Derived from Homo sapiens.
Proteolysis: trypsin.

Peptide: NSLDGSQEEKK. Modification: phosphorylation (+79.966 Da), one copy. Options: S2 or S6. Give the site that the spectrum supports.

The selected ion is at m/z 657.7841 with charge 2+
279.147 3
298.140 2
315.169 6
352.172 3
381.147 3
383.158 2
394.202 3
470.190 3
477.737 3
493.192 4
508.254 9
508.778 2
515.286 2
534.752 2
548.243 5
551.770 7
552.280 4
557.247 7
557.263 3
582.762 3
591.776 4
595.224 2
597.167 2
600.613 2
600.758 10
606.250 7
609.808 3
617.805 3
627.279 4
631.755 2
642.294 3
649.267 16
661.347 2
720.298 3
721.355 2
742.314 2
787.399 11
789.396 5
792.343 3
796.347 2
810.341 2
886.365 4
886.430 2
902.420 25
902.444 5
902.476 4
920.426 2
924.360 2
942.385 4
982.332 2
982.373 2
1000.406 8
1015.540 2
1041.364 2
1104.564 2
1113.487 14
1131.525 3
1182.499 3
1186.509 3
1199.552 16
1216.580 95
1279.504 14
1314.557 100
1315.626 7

Site = S6; peptide = NSLDGS(+79.97)QEEKK. Compatible with y9++ at 557.247, y8+ at 1000.406 and y9+ at 1113.487: S6. Not compatible: S2.

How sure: very high
Fragment matches:
- b3-NH3+, 298.140
- b3+, 315.169
- y7-H3PO4++, 394.202
- b5-NH3+, 470.190
- y9-H3PO4++, 508.254
- y4-H2O+, 515.286
- y9-H2O++, 548.243
- y10-H3PO4++, 551.770
- y9++, 557.247
- y10++, 600.758
- parent-NH3++, 649.267
- y5+, 661.347
- y7-H3PO4+, 787.399
- y6-H2O+, 810.341
- y8-H3PO4+, 902.420
- b9-H3PO4+, 942.385
- y8-H2O+, 982.373
- y8+, 1000.406
- y9+, 1113.487
- y10-H2O+, 1182.499
- parent+, 1314.557